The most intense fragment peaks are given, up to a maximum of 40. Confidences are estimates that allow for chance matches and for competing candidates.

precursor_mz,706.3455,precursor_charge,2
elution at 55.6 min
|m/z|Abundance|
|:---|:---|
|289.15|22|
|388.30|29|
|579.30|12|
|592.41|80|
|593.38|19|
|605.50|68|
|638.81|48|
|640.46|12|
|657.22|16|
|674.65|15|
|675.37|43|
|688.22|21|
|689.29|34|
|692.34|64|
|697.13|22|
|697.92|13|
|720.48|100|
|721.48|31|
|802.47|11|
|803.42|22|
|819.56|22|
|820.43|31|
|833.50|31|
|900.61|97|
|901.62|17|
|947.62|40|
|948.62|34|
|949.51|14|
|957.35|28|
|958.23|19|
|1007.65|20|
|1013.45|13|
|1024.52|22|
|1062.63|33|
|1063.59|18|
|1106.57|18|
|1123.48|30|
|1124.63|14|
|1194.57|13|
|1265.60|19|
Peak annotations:
- 289.15: y3
- 388.30: y4
- 592.41: y6
- 720.48: y7
- 833.50: y8
- 947.62: y9
- 1062.63: y10
- 605.50: y11 2+
- 579.30: b5
- 692.34: b6
- 820.43: b7
- 1024.52: b9
- 1123.48: b10
- 1194.57: b11
- 1265.60: b12
- 675.37: b6-NH3
- 802.47: b7-H2O
- 803.42: b7-NH3
- 1106.57: b10-NH3
- 593.38: y6 isotope
- 721.48: y7 isotope
- 1063.59: y10 isotope
- 1124.63: b10 isotope
Peptide: DSFDNIQGFVAAK
Posterior probability: 0.99
Alternative assignments: nothing close
Modified residues: none
Explained intensity: 63%
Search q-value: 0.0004
Residues the ladder does not order: D1-S2, G8-F9

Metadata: Sample details: run type: fraction series; organism: Methanosaeta and Candidatus Velamenicoccus archaeovorus (enrichment culture); material: cells; medium: methanogenic medium with limonene as carbon source; fraction: gel slice 01. Peptides were produced with trypsin as the protease. Measured on LTQ Orbitrap Velos (CID). Fragments were measured at unit resolution, so match them within 0.5 m/z.